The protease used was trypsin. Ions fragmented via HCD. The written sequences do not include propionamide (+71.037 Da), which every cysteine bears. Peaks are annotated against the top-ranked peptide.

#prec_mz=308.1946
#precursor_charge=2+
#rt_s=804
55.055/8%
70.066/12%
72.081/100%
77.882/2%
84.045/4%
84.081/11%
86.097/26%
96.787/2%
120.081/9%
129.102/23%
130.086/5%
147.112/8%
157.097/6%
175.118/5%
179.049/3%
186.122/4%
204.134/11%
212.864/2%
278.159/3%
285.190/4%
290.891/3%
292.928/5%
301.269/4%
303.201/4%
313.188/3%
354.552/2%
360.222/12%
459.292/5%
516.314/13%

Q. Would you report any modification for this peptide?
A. No reportable modification.

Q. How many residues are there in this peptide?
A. Residues: 7.

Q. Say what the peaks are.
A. y1 147.112 | y2 204.134 | y3 303.201 | y4 360.222 | y5 459.292 | y6 516.314 | b2 157.097 | b4 313.188 | y1-NH3 130.086 | y2-H2O 186.122 | y3-H2O 285.190 | a2 129.102 | imm. V 72.081 | imm. K-NH3 84.081

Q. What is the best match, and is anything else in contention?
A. VGVGVGK (prob. 99%)

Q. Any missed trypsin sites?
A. Missed cleavages: none.

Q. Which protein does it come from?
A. Small ribosomal subunit protein uS5c (rps5, G9FI76, Phaeocystis antarctica), residues 52 to 58; it is shared, with other genes numbering 1.